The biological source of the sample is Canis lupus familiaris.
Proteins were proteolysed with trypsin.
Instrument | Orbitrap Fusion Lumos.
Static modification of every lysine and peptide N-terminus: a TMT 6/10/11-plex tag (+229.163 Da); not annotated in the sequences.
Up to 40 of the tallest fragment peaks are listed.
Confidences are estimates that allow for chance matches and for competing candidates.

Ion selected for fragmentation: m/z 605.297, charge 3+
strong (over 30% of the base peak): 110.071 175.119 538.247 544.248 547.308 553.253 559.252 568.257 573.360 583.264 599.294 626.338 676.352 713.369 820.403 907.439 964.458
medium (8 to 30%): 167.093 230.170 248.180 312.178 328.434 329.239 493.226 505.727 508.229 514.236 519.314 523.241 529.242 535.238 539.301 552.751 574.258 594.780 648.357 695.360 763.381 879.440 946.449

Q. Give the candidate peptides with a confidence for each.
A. GPYESGSGHSSGLGHR [0.99]

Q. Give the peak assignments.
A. {"110.071": "immonium H", "175.119": "y1", "230.170": "intact tag", "312.178": "y2", "519.314": "a3", "539.301": "y5", "547.308": "b3", "594.780": "b10++", "599.294": "precursor-H2O+++", "626.338": "y6", "648.357": "a4", "676.352": "b4", "695.360": "y7-H2O", "713.369": "y7", "763.381": "b5", "820.403": "b6", "879.440": "a7", "907.439": "b7", "946.449": "b8-H2O", "964.458": "b8"}